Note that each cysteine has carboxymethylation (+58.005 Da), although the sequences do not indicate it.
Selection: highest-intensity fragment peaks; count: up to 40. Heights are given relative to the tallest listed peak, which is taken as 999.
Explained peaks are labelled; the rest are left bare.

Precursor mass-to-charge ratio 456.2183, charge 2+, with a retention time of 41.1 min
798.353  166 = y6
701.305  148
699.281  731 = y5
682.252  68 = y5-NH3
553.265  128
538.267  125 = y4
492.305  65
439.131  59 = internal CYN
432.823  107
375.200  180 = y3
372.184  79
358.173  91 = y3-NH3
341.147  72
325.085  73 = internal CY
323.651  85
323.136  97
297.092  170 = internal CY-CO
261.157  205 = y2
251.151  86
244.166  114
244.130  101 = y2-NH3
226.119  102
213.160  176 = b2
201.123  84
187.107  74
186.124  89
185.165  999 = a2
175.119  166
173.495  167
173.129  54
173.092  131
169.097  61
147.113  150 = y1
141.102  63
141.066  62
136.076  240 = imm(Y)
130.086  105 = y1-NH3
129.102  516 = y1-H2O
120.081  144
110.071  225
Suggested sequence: LVCYNNK
Probability: 0.99
Alternatives: n/a
Modified residues: only the fixed ones; Theoretical neutral mass: 910.4219 Da; Precursor error: +0.2 ppm; Explained intensity: 63%; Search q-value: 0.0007; Organism: Homo sapiens; Order not fixed by the main ion series: none

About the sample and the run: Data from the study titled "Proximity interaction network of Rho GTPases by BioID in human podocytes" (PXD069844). The sample was obtained from Homo sapiens. Sample conditions: material: immortalized podocytes, streptavidin pulldown; treatment: BioID bait Rac1; genotype: nucleotide-free mutant. Proteins were proteolysed with trypsin. The mass spectrometer used for acquisition was Orbitrap Fusion.